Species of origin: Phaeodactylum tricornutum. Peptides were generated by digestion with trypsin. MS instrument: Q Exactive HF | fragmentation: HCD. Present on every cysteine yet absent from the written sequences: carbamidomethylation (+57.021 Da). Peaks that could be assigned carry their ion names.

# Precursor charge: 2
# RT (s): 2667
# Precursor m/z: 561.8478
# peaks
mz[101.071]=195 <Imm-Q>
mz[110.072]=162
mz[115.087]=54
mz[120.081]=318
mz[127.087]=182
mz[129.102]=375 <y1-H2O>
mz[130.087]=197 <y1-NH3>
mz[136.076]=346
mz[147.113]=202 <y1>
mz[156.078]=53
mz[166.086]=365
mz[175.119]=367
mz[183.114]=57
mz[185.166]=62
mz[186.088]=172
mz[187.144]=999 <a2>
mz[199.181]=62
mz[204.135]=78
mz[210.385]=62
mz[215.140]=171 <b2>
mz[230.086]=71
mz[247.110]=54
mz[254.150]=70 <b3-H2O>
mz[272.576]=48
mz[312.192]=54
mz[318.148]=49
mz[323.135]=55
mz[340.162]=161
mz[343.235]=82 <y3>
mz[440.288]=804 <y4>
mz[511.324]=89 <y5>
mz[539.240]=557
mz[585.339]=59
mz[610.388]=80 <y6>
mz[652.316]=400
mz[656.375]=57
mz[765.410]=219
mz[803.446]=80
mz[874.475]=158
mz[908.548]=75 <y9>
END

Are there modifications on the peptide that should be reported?
No.

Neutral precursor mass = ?
Neutral mass: 1121.681 Da; formula: (m/z − 1.00728) × 2.

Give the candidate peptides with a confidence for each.
TIGQIVAPPVK
Posterior probability: 99%

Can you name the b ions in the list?
b2.

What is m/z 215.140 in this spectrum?
That's b2 at m/z 215.140, in other words the first 2 residues (TI), charge 1+.

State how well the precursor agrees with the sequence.
Theoretical m/z 561.8477; mass error +0.2 ppm.